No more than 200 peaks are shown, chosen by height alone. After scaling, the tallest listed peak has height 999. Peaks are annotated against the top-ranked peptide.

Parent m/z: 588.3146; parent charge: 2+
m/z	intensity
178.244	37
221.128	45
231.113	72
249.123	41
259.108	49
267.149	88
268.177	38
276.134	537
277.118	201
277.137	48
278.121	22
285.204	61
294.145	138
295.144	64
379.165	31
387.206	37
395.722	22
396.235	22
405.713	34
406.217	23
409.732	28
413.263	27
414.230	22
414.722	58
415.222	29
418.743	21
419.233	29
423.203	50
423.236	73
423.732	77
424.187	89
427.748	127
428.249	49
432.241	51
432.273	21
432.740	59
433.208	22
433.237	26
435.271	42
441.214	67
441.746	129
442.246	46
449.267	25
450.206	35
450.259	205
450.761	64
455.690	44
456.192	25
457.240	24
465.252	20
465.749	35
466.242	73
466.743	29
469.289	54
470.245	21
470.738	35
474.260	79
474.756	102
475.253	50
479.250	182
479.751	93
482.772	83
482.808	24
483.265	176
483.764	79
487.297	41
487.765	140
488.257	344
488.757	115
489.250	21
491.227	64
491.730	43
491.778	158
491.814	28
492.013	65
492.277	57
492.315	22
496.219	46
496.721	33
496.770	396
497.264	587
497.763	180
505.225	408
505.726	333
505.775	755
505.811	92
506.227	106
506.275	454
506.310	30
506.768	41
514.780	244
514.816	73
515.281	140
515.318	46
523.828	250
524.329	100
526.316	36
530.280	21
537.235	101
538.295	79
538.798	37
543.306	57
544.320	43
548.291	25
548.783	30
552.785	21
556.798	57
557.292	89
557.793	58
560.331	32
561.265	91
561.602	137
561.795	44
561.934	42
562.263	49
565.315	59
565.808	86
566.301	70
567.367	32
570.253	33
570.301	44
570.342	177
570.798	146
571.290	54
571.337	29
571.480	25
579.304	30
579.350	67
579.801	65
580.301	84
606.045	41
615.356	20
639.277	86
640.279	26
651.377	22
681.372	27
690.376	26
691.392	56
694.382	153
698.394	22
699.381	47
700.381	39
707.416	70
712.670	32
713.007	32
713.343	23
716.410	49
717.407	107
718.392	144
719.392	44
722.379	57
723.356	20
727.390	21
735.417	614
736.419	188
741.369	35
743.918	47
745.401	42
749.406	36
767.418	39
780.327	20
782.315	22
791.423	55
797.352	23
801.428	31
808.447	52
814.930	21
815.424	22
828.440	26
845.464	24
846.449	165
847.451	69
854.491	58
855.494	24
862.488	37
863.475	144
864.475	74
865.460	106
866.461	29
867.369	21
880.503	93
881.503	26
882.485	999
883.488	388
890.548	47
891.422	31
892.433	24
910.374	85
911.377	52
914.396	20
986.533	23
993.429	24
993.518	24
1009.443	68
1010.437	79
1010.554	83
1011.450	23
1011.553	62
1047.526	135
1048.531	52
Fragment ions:
m/z 294.145: y2 +QF
m/z 441.214: y3 +F
m/z 891.422: y7
m/z 1047.526: y8 +R
m/z 285.204: b2 +KR
m/z 487.297: b4 +TT
m/z 735.417: b6 +TF
m/z 882.485: b7 +F
m/z 441.746: b7++
m/z 505.775: b8++ +Q
m/z 276.134: y2-H2O
m/z 277.118: y2-NH3
m/z 423.203: y3-H2O
m/z 424.187: y3-NH3
m/z 268.177: b2-NH3
m/z 469.289: b4-H2O
m/z 570.342: b5-H2O
m/z 717.407: b6-H2O
m/z 718.392: b6-NH3
m/z 865.460: b7-NH3
m/z 432.740: b7-H2O++
m/z 993.518: b8-NH3
m/z 496.770: b8-H2O++
m/z 497.264: b8-NH3++
m/z 707.416: a6
m/z 854.491: a7
m/z 579.304: p-H2O++
m/z 579.801: p-NH3++
m/z 221.128: TF-CO internal
m/z 231.113: TF-H2O internal
m/z 249.123: TF internal
m/z 267.149: FF-CO internal
m/z 295.144: FF internal
m/z 277.137: y2-H2O iso1
m/z 278.121: y2-NH3 iso1
m/z 442.246: b7++ iso1
m/z 497.763: b8-NH3++ iso1
m/z 506.275: b8++ iso1
m/z 580.301: p-NH3++ iso1
m/z 719.392: b6-NH3 iso1
m/z 736.419: b6 iso1
m/z 855.494: a7 iso1
m/z 866.461: b7-NH3 iso1
m/z 883.488: b7 iso1
m/z 892.433: y7 iso1
m/z 1048.531: y8 iso1
Plausible peptides:
1) KRTTTFFQF: 0.99
PTMs: none
Formula: C56H82N14O14
Calculated monoisotopic mass: 1174.6135 Da
Explained intensity: 44%
Bond coverage: 6 of 8
From protein: ATP-dependent RNA helicase DDX18 (DDX18, Q9NVP1)
Position in protein: 463-471
Neutral mass: 1174.615 Da
Residues the ladder does not order: T5-F6

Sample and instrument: Sample source (organism): Homo sapiens. Conditions of this sample: material: CD34-enriched hematopoietic progenitor cells from mobilized blood; clinical group: benign (no hematological malignancy); extract: HLA class I peptides (W6/32 immunoaffinity); method: nano-LC-MS/MS, Orbitrap Fusion Lumos, CID, positive. Proteolytic digestion was not part of the sample preparation. Fragment ions were generated by CID.